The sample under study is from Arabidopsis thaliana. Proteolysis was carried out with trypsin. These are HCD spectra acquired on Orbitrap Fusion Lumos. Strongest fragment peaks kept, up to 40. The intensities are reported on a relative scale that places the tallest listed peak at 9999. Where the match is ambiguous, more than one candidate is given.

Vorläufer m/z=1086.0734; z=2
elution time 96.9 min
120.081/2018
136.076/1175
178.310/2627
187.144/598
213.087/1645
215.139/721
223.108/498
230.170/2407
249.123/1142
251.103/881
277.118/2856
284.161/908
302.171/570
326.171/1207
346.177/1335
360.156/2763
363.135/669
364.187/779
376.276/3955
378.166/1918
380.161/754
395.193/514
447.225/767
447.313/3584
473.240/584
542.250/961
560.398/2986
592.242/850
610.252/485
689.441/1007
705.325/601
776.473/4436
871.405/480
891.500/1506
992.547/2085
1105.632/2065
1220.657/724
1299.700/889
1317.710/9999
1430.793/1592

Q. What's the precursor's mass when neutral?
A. Using (m/z − 1.00728) × 2, the mass is 2170.132 Da.

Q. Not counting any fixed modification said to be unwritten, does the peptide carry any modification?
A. Yes, a TMT 6/10/11-plex tag on K17.

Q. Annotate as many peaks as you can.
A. 376.276 y1 +K[+229.1629]; 447.313 y2 +A; 560.398 y3 +L; 689.441 y4 +E; 776.473 y5 +S; 891.500 y6 +D; 992.547 y7 +T; 1105.632 y8 +L; 1220.657 y9 +D; 1317.710 y10 +P; 1430.793 y11 +L; 277.118 b2 +FE; 378.166 b3 +T; 1299.700 y10-H2O; 360.156 b3-H2O; 473.240 b4-H2O; 249.123 a2; 187.144 TL-CO internal; 213.087 PD internal; 215.139 TL internal; 223.108 SY-CO internal; 251.103 SY internal; 284.161 TLS-H2O internal; 302.171 TLS internal; 326.171 LPD internal; 346.177 LSY-H2O internal; 364.187 LSY internal; 542.250 PDLTD internal; 120.081 imm(F); 136.076 imm(Y); 230.170 tag ion

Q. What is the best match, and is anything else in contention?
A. FETLSYLPDLTDSELAK[+229.1629]
Assignment confidence: 99%